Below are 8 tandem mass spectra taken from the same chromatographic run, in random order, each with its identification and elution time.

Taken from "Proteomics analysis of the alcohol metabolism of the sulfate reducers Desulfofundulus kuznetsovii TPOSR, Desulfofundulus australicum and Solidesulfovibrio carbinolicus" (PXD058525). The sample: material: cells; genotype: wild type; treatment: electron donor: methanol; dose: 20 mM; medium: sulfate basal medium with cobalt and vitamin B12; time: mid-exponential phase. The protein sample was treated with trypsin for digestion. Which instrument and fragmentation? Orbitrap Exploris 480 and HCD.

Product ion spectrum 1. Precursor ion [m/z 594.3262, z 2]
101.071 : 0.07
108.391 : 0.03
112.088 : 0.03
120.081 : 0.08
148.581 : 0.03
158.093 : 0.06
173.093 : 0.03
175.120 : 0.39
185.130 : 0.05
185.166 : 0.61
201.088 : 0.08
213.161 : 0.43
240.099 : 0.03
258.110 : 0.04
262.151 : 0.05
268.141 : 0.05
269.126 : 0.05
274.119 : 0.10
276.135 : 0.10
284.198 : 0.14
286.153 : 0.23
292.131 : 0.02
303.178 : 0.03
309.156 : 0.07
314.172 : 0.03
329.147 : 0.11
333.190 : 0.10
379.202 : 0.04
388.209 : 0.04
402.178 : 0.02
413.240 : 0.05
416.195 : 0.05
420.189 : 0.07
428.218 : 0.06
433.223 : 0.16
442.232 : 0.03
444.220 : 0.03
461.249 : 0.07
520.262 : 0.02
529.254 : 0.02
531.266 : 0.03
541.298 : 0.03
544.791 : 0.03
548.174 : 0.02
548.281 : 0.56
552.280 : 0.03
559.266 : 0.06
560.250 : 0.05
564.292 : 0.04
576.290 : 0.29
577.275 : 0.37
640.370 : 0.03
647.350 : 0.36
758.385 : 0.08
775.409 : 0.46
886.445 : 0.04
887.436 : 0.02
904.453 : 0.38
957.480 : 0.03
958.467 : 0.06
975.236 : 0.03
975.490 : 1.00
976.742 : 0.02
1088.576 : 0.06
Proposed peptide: VLAEQVSQASR
Estimated confidence: 0.99
Peaks accounted for: 101.07 Imm-Q, 112.09 Imm-R-NH3, 158.09 y1-NH3, 173.09 int AE-CO, 175.12 y1, 185.13 int LA, 185.17 a2, 201.09 int AE, 213.16 b2, 240.10 int EQ-H2O, 258.11 int EQ, 262.15 y2, 284.20 b3, 314.17 int LAE, 329.15 int AEQ, 333.19 y3, 379.20 y7-H2O^2+, 388.21 y7^2+, 413.24 b4, 428.22 int AEQV, 442.23 int LAEQ, 444.22 y4-NH3, 461.25 y4, 541.30 b5, 544.79 y10^2+, 548.28 y5, 640.37 b6, 647.35 y6, 758.39 y7-NH3, 775.41 y7, 886.45 y8-H2O, 904.45 y8, 957.48 y9-H2O, 958.47 y9-NH3, 975.49 y9, 1088.58 y10
tR = 14.7 min

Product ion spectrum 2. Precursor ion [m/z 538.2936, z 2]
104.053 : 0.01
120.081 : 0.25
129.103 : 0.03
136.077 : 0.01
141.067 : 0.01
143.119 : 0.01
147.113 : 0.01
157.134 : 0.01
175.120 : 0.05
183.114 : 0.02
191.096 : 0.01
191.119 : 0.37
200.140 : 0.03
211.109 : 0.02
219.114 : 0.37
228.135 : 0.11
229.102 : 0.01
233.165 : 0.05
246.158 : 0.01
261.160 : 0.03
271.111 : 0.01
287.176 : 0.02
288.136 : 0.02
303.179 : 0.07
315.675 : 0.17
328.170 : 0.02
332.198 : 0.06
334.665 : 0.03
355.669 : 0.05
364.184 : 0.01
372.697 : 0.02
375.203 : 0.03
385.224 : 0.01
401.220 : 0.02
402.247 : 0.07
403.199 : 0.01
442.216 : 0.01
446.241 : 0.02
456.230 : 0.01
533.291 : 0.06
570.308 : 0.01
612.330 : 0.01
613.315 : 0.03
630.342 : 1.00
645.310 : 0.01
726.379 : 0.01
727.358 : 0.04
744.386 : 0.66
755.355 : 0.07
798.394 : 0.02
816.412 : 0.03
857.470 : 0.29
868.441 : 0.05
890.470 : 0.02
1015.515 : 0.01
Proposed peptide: AFINPMVGAR
Estimated confidence: 0.99
Peaks accounted for: 104.05 Imm-M, 120.08 Imm-F, 175.12 y1, 191.12 a2, 200.14 int IN-CO, 219.11 b2, 228.14 int IN, 229.10 int PM, 233.17 int FI-CO, 246.16 y2, 261.16 int FI, 303.18 y3, 315.68 y6^2+, 328.17 int PMV, 332.20 b3, 364.18 y7-NH3^2+, 372.70 y7^2+, 375.20 int FIN, 385.22 y4-NH3, 402.25 y4, 442.22 int NPMV, 446.24 b4, 456.23 int INPM, 533.29 y5, 613.32 y6-NH3, 630.34 y6, 727.36 y7-NH3, 744.39 y7, 857.47 y8
tR = 27.6 min

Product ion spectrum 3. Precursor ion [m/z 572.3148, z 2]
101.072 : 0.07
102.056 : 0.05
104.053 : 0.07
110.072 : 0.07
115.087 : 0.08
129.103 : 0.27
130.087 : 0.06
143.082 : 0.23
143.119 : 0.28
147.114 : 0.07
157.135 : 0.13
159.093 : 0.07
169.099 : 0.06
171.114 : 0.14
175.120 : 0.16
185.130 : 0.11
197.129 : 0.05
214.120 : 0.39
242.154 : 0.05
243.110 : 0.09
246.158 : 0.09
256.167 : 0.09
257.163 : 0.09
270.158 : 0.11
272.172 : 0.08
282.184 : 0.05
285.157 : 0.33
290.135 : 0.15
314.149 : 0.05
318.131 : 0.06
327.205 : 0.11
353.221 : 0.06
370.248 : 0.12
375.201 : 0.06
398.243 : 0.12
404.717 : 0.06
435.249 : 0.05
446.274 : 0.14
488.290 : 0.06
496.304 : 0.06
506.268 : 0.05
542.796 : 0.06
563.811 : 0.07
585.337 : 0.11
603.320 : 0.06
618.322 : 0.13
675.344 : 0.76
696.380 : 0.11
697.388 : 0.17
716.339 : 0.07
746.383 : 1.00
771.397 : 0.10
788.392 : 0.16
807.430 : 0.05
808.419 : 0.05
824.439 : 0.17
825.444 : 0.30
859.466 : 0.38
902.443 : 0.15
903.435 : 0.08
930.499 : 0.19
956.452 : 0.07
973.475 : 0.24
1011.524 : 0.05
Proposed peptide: AAAALAGGDLSAR
Estimated confidence: 0.99
Peaks accounted for: 115.09 a2, 143.08 b2, 157.14 int AL-CO, 175.12 y1, 185.13 int AL, 214.12 b3, 246.16 y2, 256.17 int AAL, 257.16 a4, 285.16 b4, 327.21 int AAAL, 370.25 a5, 398.24 b5, 446.27 y4, 618.32 y6, 675.34 y7, 746.38 y8, 859.47 y9, 930.50 y10
tR = 17.9 min

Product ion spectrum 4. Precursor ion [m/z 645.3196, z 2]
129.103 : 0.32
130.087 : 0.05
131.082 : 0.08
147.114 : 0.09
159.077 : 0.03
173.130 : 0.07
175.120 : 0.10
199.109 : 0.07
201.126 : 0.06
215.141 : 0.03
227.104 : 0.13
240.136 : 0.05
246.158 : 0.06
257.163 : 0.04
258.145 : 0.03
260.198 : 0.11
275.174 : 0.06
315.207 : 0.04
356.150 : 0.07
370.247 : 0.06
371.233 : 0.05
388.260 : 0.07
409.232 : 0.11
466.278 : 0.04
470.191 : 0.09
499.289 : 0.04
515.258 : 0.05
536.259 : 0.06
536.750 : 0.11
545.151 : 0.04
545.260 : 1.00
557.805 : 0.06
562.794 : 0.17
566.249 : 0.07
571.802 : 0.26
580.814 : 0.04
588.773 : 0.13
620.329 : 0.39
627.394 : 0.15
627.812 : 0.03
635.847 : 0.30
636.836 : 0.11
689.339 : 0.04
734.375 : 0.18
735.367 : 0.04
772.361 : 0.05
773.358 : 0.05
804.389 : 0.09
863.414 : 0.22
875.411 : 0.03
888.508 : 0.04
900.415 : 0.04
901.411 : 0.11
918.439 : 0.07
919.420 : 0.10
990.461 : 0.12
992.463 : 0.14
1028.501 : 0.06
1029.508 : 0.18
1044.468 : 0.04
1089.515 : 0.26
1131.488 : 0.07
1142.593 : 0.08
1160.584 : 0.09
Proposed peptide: LSPEENPNPHR
Estimated confidence: 0.99
Peaks accounted for: 173.13 a2, 175.12 y1, 199.11 int PE-CO, 201.13 b2, 227.10 int PE, 356.15 int PEE, 409.23 y3, 470.19 int PEEN, 536.26 y9-H2O^2+, 536.75 y9-NH3^2+, 545.26 y9^2+, 588.77 y10^2+, 620.33 y5, 734.38 y6, 863.41 y7, 992.46 y8, 1089.52 y9
tR = 9.7 min

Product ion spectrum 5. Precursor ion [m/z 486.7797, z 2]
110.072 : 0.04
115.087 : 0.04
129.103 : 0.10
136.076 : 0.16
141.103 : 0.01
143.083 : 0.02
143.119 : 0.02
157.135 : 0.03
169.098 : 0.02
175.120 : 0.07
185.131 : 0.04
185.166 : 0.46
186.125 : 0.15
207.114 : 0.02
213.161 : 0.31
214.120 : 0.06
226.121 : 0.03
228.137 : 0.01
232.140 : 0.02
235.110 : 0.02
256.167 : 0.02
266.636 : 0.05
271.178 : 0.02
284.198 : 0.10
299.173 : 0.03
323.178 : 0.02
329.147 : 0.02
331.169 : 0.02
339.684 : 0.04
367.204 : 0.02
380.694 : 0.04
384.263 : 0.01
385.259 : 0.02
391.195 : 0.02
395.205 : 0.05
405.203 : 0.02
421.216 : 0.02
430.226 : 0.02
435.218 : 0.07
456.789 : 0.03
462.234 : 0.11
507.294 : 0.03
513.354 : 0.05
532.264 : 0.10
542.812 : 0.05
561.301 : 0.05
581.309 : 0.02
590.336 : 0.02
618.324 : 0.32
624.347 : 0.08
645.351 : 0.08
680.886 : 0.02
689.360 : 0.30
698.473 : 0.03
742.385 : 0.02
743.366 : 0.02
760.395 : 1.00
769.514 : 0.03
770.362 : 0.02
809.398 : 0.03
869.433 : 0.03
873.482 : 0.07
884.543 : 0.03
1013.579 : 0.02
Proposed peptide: VLAAGVASER
Estimated confidence: 0.99
Peaks accounted for: 115.09 int AA-CO, 143.08 int AA, 157.14 int LA-CO, 175.12 y1, 185.13 int LA, 185.17 a2, 213.16 b2, 228.14 int AGV, 256.17 int LAA, 284.20 b3, 299.17 int AAGV, 391.20 y3, 462.23 y4, 561.30 y5, 618.32 y6, 689.36 y7, 742.39 y8-H2O, 743.37 y8-NH3, 760.40 y8, 873.48 y9
tR = 14.3 min

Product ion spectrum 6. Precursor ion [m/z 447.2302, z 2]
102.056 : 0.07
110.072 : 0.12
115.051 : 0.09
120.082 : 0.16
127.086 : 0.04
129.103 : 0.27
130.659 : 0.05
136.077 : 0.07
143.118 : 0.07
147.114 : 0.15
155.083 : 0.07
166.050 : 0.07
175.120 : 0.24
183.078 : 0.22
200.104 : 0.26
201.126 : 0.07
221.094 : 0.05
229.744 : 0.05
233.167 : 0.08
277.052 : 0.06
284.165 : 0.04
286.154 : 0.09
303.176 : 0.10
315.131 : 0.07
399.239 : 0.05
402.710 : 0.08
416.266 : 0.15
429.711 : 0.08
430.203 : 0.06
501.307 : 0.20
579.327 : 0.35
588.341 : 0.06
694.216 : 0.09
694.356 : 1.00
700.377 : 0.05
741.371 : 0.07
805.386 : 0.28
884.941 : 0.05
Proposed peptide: AQDYLQR
Estimated confidence: 0.99
Peaks accounted for: 136.08 Imm-Y, 175.12 y1, 183.08 b2-NH3, 200.10 b2, 286.15 y2-NH3, 303.18 y2, 315.13 b3, 399.24 y3-NH3, 402.71 y6-H2O^2+, 416.27 y3, 579.33 y4, 694.36 y5, 805.39 y6-NH3
tR = 14.8 min

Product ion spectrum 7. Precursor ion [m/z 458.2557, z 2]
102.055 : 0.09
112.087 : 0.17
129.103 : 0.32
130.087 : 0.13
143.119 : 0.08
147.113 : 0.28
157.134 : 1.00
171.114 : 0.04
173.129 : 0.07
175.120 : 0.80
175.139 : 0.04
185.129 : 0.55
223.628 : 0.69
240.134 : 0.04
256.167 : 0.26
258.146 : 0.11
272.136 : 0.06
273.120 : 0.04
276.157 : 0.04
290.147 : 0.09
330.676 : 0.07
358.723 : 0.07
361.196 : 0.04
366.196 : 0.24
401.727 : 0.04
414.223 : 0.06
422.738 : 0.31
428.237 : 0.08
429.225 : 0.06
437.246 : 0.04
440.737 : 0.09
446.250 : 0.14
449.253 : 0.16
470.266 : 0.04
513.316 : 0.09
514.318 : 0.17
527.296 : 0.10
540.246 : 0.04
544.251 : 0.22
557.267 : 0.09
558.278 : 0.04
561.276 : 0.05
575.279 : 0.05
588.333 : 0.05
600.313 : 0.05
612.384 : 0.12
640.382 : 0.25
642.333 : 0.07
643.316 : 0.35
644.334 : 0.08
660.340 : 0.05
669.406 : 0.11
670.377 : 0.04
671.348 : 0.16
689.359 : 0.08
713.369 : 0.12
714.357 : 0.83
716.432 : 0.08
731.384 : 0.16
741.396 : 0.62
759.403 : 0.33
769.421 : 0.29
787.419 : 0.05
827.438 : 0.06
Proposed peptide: ALAVDRDR
Estimated confidence: 0.99
Peaks accounted for: 112.09 Imm-R-NH3, 143.12 int AV-CO, 157.13 a2, 171.11 int AV, 175.12 y1, 185.13 b2, 256.17 b3, 272.14 y2-H2O, 273.12 y2-NH3, 290.15 y2, 330.68 y5^2+, 366.20 y6^2+, 414.22 y7-NH3^2+, 422.74 y7^2+, 428.24 y3-H2O, 429.23 y3-NH3, 446.25 y3, 449.25 prec-H2O^2+, 470.27 b5, 544.25 y4-NH3, 561.28 y4, 642.33 y5-H2O, 643.32 y5-NH3, 660.34 y5, 713.37 y6-H2O, 714.36 y6-NH3, 731.38 y6, 741.40 b7, 827.44 y7-NH3
tR = 9.3 min

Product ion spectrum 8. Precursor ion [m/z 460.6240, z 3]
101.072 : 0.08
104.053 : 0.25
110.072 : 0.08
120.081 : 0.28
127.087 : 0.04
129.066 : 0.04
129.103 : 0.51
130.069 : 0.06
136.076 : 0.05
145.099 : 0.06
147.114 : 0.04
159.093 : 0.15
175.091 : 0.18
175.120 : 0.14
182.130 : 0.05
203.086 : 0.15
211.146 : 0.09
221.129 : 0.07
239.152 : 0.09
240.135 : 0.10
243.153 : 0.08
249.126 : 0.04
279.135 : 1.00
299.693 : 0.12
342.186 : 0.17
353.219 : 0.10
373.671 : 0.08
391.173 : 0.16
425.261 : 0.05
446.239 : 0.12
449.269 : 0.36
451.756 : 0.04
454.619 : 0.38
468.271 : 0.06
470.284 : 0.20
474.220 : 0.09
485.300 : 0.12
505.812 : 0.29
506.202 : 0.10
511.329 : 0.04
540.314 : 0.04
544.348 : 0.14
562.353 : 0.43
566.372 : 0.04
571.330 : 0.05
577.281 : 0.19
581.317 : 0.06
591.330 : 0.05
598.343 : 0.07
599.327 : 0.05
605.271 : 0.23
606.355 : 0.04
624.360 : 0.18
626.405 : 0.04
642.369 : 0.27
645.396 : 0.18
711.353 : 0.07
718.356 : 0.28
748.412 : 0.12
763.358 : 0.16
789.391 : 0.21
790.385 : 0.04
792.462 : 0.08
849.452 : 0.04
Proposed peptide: QKLIGLEIPGRR
Estimated confidence: 0.99
Peaks accounted for: 101.07 a1, 120.08 b2-H2O^2+, 175.12 y1, 239.15 b2-H2O, 240.14 b2-NH3, 243.15 y4^2+, 299.69 y5^2+, 353.22 b3-NH3, 449.27 y8^2+, 454.62 prec-H2O^3+, 468.27 y4-NH3, 485.30 y4, 505.81 y9^2+, 562.35 y10^2+, 626.41 y11^2+
tR = 22.7 min